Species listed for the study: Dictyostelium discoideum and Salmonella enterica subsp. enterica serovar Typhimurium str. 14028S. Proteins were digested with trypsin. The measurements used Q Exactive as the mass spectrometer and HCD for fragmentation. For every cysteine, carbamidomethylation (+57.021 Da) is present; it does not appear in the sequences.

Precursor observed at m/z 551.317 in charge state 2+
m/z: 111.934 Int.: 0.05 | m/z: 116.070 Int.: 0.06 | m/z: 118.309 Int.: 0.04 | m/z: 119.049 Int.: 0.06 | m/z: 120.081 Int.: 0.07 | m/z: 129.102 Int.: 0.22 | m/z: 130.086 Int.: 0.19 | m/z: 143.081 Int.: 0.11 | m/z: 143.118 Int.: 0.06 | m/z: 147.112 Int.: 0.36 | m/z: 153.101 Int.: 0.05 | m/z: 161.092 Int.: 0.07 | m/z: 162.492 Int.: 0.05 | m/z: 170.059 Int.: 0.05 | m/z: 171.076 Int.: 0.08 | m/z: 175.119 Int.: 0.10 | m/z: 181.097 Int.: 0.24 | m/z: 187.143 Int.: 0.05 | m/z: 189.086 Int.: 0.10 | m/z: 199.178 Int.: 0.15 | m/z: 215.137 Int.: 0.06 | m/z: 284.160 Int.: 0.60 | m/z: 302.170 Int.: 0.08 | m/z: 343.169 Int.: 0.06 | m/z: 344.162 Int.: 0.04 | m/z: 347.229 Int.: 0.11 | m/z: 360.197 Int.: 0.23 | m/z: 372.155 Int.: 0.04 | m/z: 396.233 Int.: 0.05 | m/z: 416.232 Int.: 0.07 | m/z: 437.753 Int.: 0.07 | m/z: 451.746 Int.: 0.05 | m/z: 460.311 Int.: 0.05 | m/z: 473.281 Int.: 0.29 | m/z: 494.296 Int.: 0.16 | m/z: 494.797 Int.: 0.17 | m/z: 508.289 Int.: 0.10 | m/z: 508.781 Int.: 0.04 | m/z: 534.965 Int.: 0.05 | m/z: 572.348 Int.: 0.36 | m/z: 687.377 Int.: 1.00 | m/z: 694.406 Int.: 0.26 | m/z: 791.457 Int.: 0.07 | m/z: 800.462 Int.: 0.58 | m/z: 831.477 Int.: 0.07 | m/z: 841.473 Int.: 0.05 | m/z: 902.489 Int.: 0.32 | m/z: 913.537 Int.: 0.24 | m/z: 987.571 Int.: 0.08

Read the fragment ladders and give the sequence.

The precursor ion (m/z 551.317, charge 2+) has a neutral mass of 1100.619 Da.

Starting from water plus a proton (19.018), the y series reads from the C-terminus:
y1 175.119: +156.101 = R
y3 360.197: +185.078 = tentatively A + N, or G + Q, order unknown
y4 473.281: +113.084 = L/I
y5 572.348: +99.067 = V
y6 687.377: +115.029 = D
y7 800.462: +113.085 = L/I
y8 913.537: +113.075 = L/I
Difference between MH+ and the last y ion: 188.09 = tentatively S + T, order unknown

b series read N-terminus first; origin at a proton (1.007):
b2 189.086: +188.079 = tentatively G + M, or S + T, order unknown
b3 302.170: +113.084 = L/I

What the steps support is [188.079]LLDVL[185.078]R; they leave the rest open. Mass does not tell L from I, so L stands for either.

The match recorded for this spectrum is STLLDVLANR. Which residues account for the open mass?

The gap of 188.079 is ST, calculated 188.080.
The gap of 185.078 is AN, calculated 185.080.
Its calculated mass is 1100.619 Da, and the precursor gives 1100.619.

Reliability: 99%
Matched peaks: 161.092 a2 | 171.076 b2-18 | 175.119 y1 | 187.143 internal TL-28 | 189.086 b2 | 215.137 internal TL | 284.160 b3-18 | 302.170 b3 | 343.169 y3-17 | 360.197 y3 | 473.281 y4 | 572.348 y5 | 687.377 y6 | 800.462 y7 | 913.537 y8